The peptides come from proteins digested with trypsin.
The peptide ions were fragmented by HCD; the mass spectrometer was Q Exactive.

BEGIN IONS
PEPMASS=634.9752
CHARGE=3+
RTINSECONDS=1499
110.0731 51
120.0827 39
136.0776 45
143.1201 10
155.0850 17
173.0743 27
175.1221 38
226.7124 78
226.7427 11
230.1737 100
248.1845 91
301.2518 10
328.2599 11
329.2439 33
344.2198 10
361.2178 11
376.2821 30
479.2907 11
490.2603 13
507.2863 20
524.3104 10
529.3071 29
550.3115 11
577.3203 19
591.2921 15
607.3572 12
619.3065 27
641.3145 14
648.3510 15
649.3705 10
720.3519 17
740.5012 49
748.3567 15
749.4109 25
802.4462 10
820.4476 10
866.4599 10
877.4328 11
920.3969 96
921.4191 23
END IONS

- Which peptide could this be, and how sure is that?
  1. [TMT6plex]-MEEEGDVATAFTM[Oxidation]AR - 99%

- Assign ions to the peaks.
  {"tag ion": 230.1737, "b6": 920.3969, "F immonium": 120.0827, "y1": 175.1221, "b3": 619.3065, "y7-CH4SO": 749.4109, "y5-CH4SO": 577.3203, "a4": 720.3519, "b4": 748.3567, "y6-CH4SO": 648.3510, "y5": 641.3145, "b2": 490.2603, "b1": 361.2178, "y8-CH4SO": 820.4476}